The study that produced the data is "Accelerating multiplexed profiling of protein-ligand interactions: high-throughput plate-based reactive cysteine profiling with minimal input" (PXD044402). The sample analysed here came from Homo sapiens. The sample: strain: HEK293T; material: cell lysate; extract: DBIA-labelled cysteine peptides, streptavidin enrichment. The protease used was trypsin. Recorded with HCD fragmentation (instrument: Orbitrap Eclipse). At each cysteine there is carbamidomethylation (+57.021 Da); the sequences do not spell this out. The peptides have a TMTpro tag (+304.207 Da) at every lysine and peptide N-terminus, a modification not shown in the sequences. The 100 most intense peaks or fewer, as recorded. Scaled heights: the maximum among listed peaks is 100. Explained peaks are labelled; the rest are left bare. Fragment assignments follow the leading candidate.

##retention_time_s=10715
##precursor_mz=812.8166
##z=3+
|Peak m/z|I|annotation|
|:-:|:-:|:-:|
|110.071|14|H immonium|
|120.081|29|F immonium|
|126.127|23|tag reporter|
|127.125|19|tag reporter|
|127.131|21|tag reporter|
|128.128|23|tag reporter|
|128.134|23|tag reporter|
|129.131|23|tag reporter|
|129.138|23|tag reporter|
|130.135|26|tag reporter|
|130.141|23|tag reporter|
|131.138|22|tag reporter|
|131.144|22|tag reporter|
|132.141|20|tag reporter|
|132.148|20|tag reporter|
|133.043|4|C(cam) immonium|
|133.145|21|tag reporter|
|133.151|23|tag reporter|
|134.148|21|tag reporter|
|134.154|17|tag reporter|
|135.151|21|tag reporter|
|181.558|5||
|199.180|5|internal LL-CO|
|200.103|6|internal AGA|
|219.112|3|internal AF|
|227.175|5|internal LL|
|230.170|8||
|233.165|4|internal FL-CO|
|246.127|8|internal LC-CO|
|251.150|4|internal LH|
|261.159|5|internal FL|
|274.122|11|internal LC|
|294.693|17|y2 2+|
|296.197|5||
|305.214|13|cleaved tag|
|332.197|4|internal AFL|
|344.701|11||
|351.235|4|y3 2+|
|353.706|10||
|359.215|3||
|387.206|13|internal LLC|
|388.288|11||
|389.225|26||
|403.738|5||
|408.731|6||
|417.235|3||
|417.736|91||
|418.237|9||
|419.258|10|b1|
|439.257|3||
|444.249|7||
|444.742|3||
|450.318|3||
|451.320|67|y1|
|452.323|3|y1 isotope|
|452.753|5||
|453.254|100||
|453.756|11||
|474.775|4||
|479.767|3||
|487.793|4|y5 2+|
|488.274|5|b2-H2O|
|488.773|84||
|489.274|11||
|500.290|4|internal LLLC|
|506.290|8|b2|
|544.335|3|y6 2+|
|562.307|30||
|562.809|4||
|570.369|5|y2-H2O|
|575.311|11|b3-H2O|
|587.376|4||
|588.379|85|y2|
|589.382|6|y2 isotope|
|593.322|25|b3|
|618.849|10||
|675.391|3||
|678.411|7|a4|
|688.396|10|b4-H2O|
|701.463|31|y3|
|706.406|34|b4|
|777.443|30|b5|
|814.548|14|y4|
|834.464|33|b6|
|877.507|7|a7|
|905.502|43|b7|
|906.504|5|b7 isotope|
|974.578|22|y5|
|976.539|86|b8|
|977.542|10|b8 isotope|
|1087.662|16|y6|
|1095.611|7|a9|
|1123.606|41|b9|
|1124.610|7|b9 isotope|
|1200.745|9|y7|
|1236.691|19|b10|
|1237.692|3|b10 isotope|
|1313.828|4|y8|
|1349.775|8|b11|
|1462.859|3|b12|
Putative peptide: NSSLAGAAFLLLCLLHK (99%)
Molecular formula: C99[13C]14H188N24[15N]4O28S | Monoisotopic mass: 2435.4220 Da | Explained intensity: 72% | Bonds covered: 16 of 16 | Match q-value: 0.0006 | Protein: ATP-binding cassette sub-family D member 3 (ABCD3, P28288) | Position in protein: 12-28 | Protein's organism: Homo sapiens | Measured neutral mass: 2435.428 Da | Residues whose order the peaks leave open: none